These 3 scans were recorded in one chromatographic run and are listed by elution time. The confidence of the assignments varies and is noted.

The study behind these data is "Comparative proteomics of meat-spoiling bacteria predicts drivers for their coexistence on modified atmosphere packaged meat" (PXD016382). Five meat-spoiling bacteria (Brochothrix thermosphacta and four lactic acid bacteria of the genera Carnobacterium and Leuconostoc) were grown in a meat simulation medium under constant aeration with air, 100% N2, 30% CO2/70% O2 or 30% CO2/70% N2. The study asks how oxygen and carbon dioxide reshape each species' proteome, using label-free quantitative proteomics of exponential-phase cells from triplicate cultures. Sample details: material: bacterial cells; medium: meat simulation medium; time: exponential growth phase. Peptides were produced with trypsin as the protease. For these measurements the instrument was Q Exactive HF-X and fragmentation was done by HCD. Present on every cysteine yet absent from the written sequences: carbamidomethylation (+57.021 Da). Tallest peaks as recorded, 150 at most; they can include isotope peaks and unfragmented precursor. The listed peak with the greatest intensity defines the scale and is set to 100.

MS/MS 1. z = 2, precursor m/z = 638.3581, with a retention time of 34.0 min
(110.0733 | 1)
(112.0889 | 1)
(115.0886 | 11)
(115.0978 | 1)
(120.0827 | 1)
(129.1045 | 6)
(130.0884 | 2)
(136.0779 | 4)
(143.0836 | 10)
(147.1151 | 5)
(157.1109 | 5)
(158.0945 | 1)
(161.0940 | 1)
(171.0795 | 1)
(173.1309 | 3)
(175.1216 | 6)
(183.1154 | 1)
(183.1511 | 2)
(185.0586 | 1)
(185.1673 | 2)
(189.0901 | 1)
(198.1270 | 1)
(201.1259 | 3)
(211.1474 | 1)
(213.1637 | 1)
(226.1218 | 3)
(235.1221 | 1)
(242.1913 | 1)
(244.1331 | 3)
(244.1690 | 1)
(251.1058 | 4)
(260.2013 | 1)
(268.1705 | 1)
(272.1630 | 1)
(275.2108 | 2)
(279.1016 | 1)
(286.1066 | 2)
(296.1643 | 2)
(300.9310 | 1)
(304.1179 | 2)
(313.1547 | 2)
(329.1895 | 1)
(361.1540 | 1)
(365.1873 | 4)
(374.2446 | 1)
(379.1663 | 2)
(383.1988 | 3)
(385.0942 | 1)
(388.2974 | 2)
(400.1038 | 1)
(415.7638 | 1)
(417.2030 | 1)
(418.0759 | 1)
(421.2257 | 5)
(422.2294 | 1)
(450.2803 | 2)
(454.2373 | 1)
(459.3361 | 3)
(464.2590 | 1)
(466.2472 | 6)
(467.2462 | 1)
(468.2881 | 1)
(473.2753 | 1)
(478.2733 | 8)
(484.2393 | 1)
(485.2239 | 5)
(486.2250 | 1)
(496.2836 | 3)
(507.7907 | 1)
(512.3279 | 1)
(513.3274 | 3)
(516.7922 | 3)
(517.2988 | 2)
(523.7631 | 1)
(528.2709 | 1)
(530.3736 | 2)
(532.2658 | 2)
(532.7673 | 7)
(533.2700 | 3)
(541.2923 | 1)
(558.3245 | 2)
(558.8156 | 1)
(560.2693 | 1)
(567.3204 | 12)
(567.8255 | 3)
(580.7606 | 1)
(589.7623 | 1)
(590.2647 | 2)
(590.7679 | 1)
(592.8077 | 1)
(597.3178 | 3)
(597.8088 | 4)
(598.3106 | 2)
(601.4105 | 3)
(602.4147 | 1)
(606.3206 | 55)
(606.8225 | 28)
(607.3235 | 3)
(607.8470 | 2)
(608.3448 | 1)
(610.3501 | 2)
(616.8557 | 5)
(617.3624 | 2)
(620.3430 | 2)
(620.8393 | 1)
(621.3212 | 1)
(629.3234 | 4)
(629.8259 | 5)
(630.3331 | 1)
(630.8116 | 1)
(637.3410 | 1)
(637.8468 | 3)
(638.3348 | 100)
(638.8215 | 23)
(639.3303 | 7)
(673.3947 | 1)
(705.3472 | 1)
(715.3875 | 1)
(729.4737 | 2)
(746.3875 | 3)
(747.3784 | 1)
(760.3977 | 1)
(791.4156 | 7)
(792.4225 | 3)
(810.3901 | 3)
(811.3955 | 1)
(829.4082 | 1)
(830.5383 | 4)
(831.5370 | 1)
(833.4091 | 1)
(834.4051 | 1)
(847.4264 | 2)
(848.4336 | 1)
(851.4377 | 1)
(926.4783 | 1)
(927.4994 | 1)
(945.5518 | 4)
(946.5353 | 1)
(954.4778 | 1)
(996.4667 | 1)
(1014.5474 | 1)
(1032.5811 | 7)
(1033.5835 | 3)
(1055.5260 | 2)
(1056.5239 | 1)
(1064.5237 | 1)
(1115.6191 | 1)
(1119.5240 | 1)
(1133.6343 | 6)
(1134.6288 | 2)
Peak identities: 115.0886 [a1], 129.1045 [y1-H2O], 130.0884 [y1-NH3], 143.0836 [b1], 147.1151 [y1], 226.1218 [b2-H2O], 244.1331 [b2], 275.2108 [y2], 286.1066 [int TSD-H2O], 304.1179 [int TSD], 313.1547 [b3-H2O], 388.2974 [y3], 415.7638 [y8 2+], 459.3361 [y4], 473.2753 [y9 2+], 507.7907 [y10-H2O 2+], 516.7922 [y10 2+], 517.2988 [y10 2+ iso1], 530.3736 [y5], 567.3204 [y11 2+], 567.8255 [y11 2+ iso1], 601.4105 [y6], 602.4147 [y6 iso1], 729.4737 [y7], 945.5518 [y9], 1032.5811 [y10], 1033.5835 [y10 iso1], 1115.6191 [y11-H2O], 1133.6343 [y11], 1134.6288 [y11 iso1]
Top candidate: (carb)-VTSDTQAAALKK, probability 85%
Monoisotopic mass: 1274.6830 Da
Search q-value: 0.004
Residues the ladder does not order: none

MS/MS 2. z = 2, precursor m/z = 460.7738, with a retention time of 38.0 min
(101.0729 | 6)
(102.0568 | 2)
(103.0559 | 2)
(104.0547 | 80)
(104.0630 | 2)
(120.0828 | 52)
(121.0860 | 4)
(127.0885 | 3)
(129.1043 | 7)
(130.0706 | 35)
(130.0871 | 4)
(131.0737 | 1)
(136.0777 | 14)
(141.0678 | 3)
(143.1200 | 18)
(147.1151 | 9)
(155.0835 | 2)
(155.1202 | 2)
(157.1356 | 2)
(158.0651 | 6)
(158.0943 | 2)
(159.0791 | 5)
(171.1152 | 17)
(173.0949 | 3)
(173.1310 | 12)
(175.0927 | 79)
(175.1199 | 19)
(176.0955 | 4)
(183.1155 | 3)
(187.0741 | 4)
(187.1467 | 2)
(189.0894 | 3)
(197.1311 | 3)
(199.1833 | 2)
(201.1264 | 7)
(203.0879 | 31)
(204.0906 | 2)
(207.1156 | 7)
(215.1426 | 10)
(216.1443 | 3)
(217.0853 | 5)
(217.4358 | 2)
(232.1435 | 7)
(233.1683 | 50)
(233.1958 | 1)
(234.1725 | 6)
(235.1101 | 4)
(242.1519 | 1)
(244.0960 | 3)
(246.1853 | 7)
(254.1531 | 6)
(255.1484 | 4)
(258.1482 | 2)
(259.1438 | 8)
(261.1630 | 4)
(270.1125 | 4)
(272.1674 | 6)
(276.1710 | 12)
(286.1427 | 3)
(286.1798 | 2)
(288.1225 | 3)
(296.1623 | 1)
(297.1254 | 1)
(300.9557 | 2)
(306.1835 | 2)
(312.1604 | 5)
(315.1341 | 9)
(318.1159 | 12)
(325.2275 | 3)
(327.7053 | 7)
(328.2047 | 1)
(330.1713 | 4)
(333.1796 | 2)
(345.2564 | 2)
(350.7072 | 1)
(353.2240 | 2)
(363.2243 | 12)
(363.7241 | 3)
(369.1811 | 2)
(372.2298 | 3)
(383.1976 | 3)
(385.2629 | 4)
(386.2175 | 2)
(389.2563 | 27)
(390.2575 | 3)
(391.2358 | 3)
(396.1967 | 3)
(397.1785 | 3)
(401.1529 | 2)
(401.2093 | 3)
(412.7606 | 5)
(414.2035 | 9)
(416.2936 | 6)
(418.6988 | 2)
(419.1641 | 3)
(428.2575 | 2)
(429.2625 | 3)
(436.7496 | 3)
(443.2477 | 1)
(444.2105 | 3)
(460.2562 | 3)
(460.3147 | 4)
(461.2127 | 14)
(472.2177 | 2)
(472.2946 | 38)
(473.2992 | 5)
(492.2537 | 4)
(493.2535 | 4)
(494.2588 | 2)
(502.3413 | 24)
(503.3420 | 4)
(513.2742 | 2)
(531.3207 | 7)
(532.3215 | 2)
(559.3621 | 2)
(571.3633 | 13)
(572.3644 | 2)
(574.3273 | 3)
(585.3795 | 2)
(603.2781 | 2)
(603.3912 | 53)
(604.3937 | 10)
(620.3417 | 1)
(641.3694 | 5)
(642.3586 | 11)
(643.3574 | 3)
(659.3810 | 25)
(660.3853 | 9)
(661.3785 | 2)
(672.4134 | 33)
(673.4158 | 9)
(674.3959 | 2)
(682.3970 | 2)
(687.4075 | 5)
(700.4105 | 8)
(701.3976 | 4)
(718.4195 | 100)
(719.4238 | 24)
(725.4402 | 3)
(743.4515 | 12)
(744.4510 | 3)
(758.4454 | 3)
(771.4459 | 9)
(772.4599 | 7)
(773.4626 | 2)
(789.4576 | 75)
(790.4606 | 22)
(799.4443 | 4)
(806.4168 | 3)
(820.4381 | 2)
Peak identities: 101.0729 [immonium Q], 120.0828 [immonium F], 121.0860 [immonium F iso1], 129.1043 [y1-H2O], 130.0871 [y1-NH3], 147.1151 [y1], 233.1683 [a2], 234.1725 [a2 iso1], 246.1853 [y2], 261.1630 [b2], 345.2564 [y3], 416.2936 [y4], 531.3207 [y5], 532.3215 [y5 iso1], 641.3694 [y6-H2O], 642.3586 [y6-NH3], 643.3574 [y6-NH3 iso1], 659.3810 [y6], 660.3853 [y6 iso1], 772.4599 [y7], 773.4626 [y7 iso1]
Top candidate: FIQDAVVK as its M+1 isotope, probability 90%
Monoisotopic mass: 918.5175 Da
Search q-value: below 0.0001
Residues the ladder does not order: none

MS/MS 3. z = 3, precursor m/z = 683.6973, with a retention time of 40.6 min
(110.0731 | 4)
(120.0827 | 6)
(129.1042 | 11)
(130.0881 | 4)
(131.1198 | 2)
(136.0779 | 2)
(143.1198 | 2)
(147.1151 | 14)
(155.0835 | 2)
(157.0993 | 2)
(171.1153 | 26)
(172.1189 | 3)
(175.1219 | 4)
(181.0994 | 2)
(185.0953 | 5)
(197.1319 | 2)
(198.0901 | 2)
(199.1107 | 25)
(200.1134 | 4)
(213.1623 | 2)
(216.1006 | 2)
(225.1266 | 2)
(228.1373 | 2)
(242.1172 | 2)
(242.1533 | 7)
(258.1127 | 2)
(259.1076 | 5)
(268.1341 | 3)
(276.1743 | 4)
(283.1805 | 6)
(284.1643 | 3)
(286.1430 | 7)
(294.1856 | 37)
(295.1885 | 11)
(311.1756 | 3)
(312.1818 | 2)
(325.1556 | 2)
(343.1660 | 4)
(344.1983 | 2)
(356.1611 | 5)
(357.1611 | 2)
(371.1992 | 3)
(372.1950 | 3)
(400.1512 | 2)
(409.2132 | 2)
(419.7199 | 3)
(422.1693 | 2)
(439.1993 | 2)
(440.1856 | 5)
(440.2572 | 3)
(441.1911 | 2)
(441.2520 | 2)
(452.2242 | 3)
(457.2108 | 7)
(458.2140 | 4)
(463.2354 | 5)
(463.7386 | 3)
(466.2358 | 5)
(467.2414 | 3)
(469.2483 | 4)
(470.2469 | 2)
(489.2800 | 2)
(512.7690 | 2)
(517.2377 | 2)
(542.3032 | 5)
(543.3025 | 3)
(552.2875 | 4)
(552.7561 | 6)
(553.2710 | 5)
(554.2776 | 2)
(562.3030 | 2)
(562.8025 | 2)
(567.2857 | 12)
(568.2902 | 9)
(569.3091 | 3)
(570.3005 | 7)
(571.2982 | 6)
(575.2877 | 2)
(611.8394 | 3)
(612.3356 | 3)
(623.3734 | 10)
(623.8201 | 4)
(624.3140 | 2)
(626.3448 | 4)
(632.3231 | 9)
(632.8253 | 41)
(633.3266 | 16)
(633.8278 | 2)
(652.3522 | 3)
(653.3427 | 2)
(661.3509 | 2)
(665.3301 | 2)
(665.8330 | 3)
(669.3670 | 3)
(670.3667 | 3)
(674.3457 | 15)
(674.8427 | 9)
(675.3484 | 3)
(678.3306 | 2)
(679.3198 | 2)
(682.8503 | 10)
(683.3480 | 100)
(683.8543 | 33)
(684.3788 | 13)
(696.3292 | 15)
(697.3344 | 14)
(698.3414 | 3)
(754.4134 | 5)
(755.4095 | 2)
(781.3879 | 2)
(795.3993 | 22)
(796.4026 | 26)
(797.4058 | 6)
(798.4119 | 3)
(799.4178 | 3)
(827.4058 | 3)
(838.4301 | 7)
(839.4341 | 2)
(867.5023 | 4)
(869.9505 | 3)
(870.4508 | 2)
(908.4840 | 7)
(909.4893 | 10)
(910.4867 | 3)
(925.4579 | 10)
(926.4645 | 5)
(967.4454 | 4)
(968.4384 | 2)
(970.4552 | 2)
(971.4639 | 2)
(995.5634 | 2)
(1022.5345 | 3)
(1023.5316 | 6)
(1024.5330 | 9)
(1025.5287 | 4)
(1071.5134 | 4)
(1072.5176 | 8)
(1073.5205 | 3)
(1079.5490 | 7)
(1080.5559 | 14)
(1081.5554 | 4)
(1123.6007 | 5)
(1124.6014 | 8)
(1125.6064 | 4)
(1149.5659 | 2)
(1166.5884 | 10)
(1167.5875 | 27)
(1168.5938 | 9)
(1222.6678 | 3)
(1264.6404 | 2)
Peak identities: 110.0731 [immonium H], 175.1219 [y1], 198.0901 [b2-H2O], 216.1006 [b2], 276.1743 [y2], 311.1756 [b3-H2O], 419.7199 [y8 2+], 463.2354 [y9 2+], 463.7386 [y9 2+ iso1], 489.2800 [y5], 512.7690 [y10 2+], 562.3030 [y11 2+], 562.8025 [y11 2+ iso1], 611.8394 [y12 2+], 612.3356 [y12 2+ iso1], 626.3448 [y6], 827.4058 [b8], 838.4301 [y8], 839.4341 [y8 iso1], 908.4840 [y18-H2O 2+], 925.4579 [y9], 926.4645 [y9 iso1], 1024.5330 [y10], 1025.5287 [y10 iso1], 1123.6007 [y11], 1124.6014 [b11], 1125.6064 [b11 iso1], 1222.6678 [y12]
Top candidate: NTID(-h2o)TSNVVVVSPDHGGVTR, probability 10%; else NTIDT(-h2o)SNVVVVSPDHGGVTR, probability 10%; else NTIDTS(-h2o)NVVVVSPDHGGVTR, probability 10%; else NT(-h2o)IDTSNVVVVSPDHGGVTR, probability 5%